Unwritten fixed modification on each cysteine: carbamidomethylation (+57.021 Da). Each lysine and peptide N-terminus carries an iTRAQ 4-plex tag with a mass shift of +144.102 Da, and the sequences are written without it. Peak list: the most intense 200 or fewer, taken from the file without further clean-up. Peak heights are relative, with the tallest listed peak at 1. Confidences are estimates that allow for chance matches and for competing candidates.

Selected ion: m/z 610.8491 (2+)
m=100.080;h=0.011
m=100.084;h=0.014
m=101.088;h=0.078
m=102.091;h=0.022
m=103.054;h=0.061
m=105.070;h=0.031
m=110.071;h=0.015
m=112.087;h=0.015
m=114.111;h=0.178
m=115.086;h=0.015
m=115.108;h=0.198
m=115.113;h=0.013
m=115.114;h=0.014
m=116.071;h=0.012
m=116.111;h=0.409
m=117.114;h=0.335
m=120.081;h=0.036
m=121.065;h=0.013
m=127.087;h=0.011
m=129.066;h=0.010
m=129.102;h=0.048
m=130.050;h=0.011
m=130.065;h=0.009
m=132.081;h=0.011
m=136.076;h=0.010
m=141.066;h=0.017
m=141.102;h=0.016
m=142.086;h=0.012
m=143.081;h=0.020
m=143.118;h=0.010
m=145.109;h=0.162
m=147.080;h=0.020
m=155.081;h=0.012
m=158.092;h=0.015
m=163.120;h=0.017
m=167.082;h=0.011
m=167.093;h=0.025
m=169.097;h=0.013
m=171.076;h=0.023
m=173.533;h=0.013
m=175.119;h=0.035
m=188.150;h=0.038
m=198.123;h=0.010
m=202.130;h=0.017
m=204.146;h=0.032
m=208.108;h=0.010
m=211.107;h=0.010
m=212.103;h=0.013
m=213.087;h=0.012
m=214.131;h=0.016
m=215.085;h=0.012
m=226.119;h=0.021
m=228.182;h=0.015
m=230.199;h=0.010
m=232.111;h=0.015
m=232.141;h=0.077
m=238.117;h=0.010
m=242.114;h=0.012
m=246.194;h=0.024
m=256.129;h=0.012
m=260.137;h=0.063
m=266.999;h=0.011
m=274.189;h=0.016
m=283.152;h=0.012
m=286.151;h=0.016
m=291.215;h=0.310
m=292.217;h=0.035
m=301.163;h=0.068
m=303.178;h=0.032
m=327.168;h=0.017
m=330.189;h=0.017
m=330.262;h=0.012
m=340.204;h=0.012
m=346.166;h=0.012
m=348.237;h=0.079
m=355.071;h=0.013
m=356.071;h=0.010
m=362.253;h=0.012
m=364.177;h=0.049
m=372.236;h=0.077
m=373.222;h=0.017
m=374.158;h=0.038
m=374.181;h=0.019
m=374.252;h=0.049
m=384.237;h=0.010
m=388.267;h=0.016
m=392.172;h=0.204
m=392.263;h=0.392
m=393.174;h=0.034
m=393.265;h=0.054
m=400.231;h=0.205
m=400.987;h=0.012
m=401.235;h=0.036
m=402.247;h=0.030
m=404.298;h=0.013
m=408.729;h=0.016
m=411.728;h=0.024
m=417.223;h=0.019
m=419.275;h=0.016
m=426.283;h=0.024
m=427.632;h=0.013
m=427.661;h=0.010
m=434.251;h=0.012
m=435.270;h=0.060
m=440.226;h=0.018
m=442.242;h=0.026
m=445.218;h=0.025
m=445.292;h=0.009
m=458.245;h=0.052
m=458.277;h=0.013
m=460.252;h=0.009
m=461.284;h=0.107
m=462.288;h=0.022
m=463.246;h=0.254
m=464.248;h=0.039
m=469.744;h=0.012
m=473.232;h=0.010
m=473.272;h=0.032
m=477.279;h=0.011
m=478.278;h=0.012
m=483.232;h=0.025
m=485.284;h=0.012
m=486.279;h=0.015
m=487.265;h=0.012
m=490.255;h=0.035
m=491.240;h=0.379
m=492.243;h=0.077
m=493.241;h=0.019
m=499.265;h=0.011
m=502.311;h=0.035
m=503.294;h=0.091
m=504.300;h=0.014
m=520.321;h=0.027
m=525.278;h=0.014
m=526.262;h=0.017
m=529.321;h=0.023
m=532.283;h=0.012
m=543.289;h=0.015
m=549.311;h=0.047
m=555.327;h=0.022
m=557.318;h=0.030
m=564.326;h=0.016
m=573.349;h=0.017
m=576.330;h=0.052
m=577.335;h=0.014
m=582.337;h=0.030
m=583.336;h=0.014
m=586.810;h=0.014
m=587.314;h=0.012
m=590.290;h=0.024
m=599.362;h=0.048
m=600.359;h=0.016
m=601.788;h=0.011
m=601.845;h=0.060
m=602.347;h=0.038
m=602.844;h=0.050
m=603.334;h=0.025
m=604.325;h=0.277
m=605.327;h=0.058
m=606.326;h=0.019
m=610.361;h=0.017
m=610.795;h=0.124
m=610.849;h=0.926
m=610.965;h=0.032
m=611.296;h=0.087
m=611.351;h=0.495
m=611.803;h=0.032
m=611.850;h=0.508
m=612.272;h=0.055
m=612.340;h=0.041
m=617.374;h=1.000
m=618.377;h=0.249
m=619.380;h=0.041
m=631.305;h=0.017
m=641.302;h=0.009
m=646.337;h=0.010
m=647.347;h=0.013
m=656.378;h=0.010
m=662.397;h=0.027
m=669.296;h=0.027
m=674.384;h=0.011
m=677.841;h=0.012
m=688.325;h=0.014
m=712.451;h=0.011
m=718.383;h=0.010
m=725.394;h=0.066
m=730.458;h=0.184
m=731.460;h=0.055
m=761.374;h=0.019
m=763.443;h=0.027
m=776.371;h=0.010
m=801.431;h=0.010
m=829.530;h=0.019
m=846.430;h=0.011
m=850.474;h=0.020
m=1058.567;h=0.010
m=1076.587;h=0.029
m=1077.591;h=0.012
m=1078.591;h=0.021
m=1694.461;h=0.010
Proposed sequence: SCVLPQTK (near certain)
Mass error: -0.1 ppm
Share of listed intensity explained: 69%
Bonds covered: 7 of 7
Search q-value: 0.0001
Source protein: Integrin alpha-IIb (ITGA2B, P08514)
Protein positions: 503-510
Protein's organism: Homo sapiens
Order not fixed by the main ion series: none
Identified fragments: 114.111 -> reporter ion; 115.108 -> reporter ion; 115.113 -> reporter ion; 115.114 -> reporter ion; 116.111 -> reporter ion; 117.114 -> reporter ion; 145.109 -> whole tag; 198.123 -> internal-PQ-CO; 204.146 -> a1; 226.119 -> internal-PQ; 232.141 -> b1; 274.189 -> y1-NH3; 291.215 -> y1; 292.217 -> y1+i; 327.168 -> internal-PQT; 364.177 -> a2; 374.158 -> b2-H2O; 374.252 -> y2-H2O; 392.172 -> b2; 392.263 -> y2; 393.174 -> b2+i; 393.265 -> y2+i; 463.246 -> a3; 464.248 -> a3+i; 473.232 -> b3-H2O; 486.279 -> y7-H2O²⁺; 491.240 -> b3; 492.243 -> b3+i; 502.311 -> y3-H2O; 503.294 -> y3-NH3; 504.300 -> y3-NH3+i; 520.321 -> y3; 576.330 -> a4; 577.335 -> a4+i; 599.362 -> y4-H2O; 601.845 -> prec-H2O²⁺; 602.347 -> prec-H2O²⁺+i; 602.844 -> prec-H2O²⁺+2i; 604.325 -> b4; 605.327 -> b4+i; 606.326 -> b4+2i; 610.849 -> prec²⁺; 611.351 -> prec²⁺+i; 611.850 -> prec²⁺+2i; 617.374 -> y4; 618.377 -> y4+i; 619.380 -> y4+2i; 712.451 -> y5-H2O; 730.458 -> y5; 731.460 -> y5+i; 829.530 -> y6

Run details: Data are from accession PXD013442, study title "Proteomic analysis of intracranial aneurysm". Organism: Homo sapiens. The sample: material: brain vessel tissue; groups in itraq mix: control and three intracranial aneurysm subgroups (pooled). Protein digestion was performed with trypsin. Fragmentation by HCD; spectra measured on LTQ Orbitrap.